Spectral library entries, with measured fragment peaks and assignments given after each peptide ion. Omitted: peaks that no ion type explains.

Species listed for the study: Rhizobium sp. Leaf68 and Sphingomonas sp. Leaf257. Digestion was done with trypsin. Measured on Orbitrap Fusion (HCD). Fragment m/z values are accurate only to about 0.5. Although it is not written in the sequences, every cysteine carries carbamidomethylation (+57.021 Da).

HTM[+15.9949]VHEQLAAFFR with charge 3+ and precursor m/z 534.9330
<pre>
1) <mz>110.20</mz><i>3891</i> (imm H)
2) <mz>120.06</mz><i>3956</i> (imm F)
3) <mz>175.13</mz><i>4059</i> (y1)
4) <mz>311.85</mz><i>4047</i> (b5(2+))
5) <mz>376.22</mz><i>2607</i> (b6(2+))
6) <mz>440.33</mz><i>7464</i> (b7(2+))
7) <mz>469.21</mz><i>2712</i> (y3)
8) <mz>482.34</mz><i>2711</i> (y8-18(2+))
9) <mz>485.34</mz><i>3075</i> (b4)
10) <mz>529.14</mz><i>9003</i> (p-18(3+))
11) <mz>540.32</mz><i>6768</i> (y4)
12) <mz>559.75</mz><i>2796</i> (y9(2+))
13) <mz>611.35</mz><i>9999</i> (y5)
14) <mz>612.44</mz><i>2576</i> (y5 13C)
15) <mz>622.36</mz><i>2470</i> (b5)
16) <mz>724.52</mz><i>7104</i> (y6)
17) <mz>725.38</mz><i>2666</i> (y6 13C)
18) <mz>733.47</mz><i>4551</i> (y12(2+))
19) <mz>852.43</mz><i>3664</i> (y7)
20) <mz>981.53</mz><i>2793</i> (y8)
</pre>
Certainty: 0.99

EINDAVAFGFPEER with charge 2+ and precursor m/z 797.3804
<pre>
1) <mz>120.04</mz><i>4102</i> (imm F)
2) <mz>175.15</mz><i>4610</i> (y1)
3) <mz>215.12</mz><i>3983</i> (a2)
4) <mz>339.18</mz><i>2327</i> (b3-18)
5) <mz>454.12</mz><i>2759</i> (b4-18)
6) <mz>530.37</mz><i>6890</i> (y4)
7) <mz>676.36</mz><i>5597</i> (y12(2+))
8) <mz>677.36</mz><i>2531</i> (y5)
9) <mz>734.39</mz><i>7544</i> (y6)
10) <mz>735.40</mz><i>2858</i> (y6 13C)
11) <mz>881.50</mz><i>8063</i> (y7)
12) <mz>952.49</mz><i>9999</i> (y8)
13) <mz>953.59</mz><i>3085</i> (y8 13C)
14) <mz>1051.48</mz><i>3099</i> (y9)
</pre>
Certainty: 0.99

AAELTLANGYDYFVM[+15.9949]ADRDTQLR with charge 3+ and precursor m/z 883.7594
<pre>
1) <mz>115.05</mz><i>1387</i> (a2)
2) <mz>143.04</mz><i>3645</i> (b2)
3) <mz>244.13</mz><i>920</i> (a3)
4) <mz>272.10</mz><i>5888</i> (b3)
5) <mz>357.18</mz><i>1018</i> (a4)
6) <mz>385.13</mz><i>1704</i> (b4)
7) <mz>468.23</mz><i>3152</i> (b5-18)
8) <mz>486.24</mz><i>1237</i> (b5)
9) <mz>517.37</mz><i>1634</i> (y4)
10) <mz>581.25</mz><i>1965</i> (b6-18)
11) <mz>652.40</mz><i>1249</i> (b7-18)
12) <mz>766.09</mz><i>3300</i> (y12(2+))
13) <mz>823.43</mz><i>1000</i> (b9-18 or y13(2+))
14) <mz>905.08</mz><i>1026</i> (y14(2+))
15) <mz>933.49</mz><i>3437</i> (y15(2+))
16) <mz>990.64</mz><i>5771</i> (y16(2+))
17) <mz>1026.26</mz><i>9999</i> (y17(2+))
18) <mz>1082.76</mz><i>4460</i> (y18(2+))
19) <mz>1133.33</mz><i>1190</i> (y19(2+))
</pre>
Certainty: 0.99

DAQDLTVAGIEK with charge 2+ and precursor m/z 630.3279
<pre>
1) <mz>147.11</mz><i>989</i> (y1)
2) <mz>159.04</mz><i>5185</i> (a2)
3) <mz>187.07</mz><i>3593</i> (b2)
4) <mz>258.15</mz><i>1770</i> (y2-18)
5) <mz>276.16</mz><i>2344</i> (y2)
6) <mz>315.11</mz><i>2254</i> (b3)
7) <mz>371.21</mz><i>1736</i> (y3-18)
8) <mz>413.18</mz><i>1335</i> (b4-17)
9) <mz>430.20</mz><i>3547</i> (b4)
10) <mz>446.29</mz><i>3752</i> (y4)
11) <mz>517.28</mz><i>6391</i> (y5)
12) <mz>518.25</mz><i>942</i> (y5 13C)
13) <mz>616.38</mz><i>5273</i> (y6)
14) <mz>617.40</mz><i>887</i> (y6 13C)
15) <mz>717.45</mz><i>9999</i> (y7)
16) <mz>718.39</mz><i>1694</i> (y7 13C)
17) <mz>830.53</mz><i>3945</i> (y8)
18) <mz>945.54</mz><i>6635</i> (y9)
19) <mz>946.52</mz><i>2478</i> (y9 13C)
20) <mz>1056.61</mz><i>840</i> (y10-17)
</pre>
Certainty: 0.99

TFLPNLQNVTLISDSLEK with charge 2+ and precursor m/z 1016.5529
<pre>
1) <mz>147.11</mz><i>495</i> (y1)
2) <mz>221.11</mz><i>3254</i> (a2)
3) <mz>249.11</mz><i>5092</i> (b2)
4) <mz>258.19</mz><i>365</i> (y2-18)
5) <mz>276.22</mz><i>421</i> (y2)
6) <mz>362.20</mz><i>683</i> (b3)
7) <mz>476.26</mz><i>1180</i> (y4)
8) <mz>556.39</mz><i>437</i> (b5-17)
9) <mz>591.33</mz><i>511</i> (y5)
10) <mz>669.45</mz><i>419</i> (b6-17)
11) <mz>678.43</mz><i>3669</i> (y6)
12) <mz>679.41</mz><i>454</i> (y6 13C)
13) <mz>686.33</mz><i>453</i> (b6)
14) <mz>791.45</mz><i>1578</i> (y7)
15) <mz>792.47</mz><i>427</i> (y7 13C)
16) <mz>836.15</mz><i>9999</i> (y15(2+))
17) <mz>892.72</mz><i>2746</i> (y16(2+))
18) <mz>904.51</mz><i>797</i> (y8)
19) <mz>905.47</mz><i>387</i> (y8 13C)
20) <mz>1005.62</mz><i>3088</i> (y9)
21) <mz>1006.60</mz><i>972</i> (y9 13C)
22) <mz>1104.63</mz><i>744</i> (y10)
23) <mz>1105.70</mz><i>320</i> (y10 13C)
24) <mz>1218.68</mz><i>518</i> (y11)
</pre>
Certainty: 0.99